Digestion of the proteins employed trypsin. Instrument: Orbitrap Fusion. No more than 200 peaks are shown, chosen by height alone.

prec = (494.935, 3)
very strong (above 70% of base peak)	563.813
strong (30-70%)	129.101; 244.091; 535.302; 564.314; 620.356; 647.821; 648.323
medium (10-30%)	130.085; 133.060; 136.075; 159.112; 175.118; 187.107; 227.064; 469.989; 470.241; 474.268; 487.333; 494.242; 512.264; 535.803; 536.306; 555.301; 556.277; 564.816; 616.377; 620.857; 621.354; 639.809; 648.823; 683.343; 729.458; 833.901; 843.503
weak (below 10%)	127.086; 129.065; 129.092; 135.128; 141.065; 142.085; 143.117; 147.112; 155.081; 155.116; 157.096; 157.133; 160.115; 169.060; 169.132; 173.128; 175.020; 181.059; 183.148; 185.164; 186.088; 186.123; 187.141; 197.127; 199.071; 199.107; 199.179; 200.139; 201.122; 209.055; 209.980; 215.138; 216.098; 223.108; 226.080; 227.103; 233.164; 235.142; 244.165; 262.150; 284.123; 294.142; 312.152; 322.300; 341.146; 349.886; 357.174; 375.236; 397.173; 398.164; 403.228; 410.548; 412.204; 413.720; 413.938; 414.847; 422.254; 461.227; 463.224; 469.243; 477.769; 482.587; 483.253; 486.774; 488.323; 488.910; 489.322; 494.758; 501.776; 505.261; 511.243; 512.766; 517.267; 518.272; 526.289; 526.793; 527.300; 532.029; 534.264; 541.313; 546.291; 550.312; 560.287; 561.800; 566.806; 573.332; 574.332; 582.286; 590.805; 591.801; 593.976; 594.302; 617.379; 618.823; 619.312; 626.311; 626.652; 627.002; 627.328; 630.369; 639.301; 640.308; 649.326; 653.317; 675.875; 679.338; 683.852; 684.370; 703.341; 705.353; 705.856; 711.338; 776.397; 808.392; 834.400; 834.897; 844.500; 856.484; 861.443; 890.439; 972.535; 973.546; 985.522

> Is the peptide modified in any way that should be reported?
Modifications to report: none.

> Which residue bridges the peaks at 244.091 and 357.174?
Peak-to-peak difference 113.083; matches leucine or isoleucine (L/I), residue mass 113.084.

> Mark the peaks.
175.118 = y1+; 200.139 = y3-NH3++; 216.098 = a2+; 226.080 = b2-H2O+; 227.064 = b2-NH3+; 244.091 = b2+; 284.123 = internal-GPE; 341.146 = internal-PEN; 357.174 = b3+; 397.173 = b4-NH3+; 398.164 = internal-GPEN; 422.254 = y7++; 477.769 = y8-H2O++; 483.253 = a5+; 486.774 = y8++; 487.333 = y4+; 511.243 = b5+; 526.289 = y9-H2O++; 526.793 = y9-NH3++; 527.300 = y9-NH3++ isotope; 535.302 = y9++; 535.803 = y9++ isotope; 536.306 = y9++ 2nd isotope; 555.301 = y10-NH3++; 563.813 = y10++; 564.314 = y10++ isotope; 564.816 = y10++ 2nd isotope; 616.377 = y5+; 617.379 = y5+ isotope; 620.356 = y11++; 620.857 = y11++ isotope; 621.354 = y11++ 2nd isotope; 675.875 = y12-NH3++; 729.458 = y6+; 843.503 = y7+; 844.500 = y7+ isotope; 972.535 = y8+; 973.546 = y8+ isotope

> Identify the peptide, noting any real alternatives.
{"DQLGPENLEALKR": "99%"}
Likely also present: GVVLKEPSVVAIDR, 3+, precursor 494.63. Ions: 157.096 = b2+; 403.228 = y3+; 474.268 = y4+; 573.332 = y5+; 856.484 = y8+; 985.522 = y9+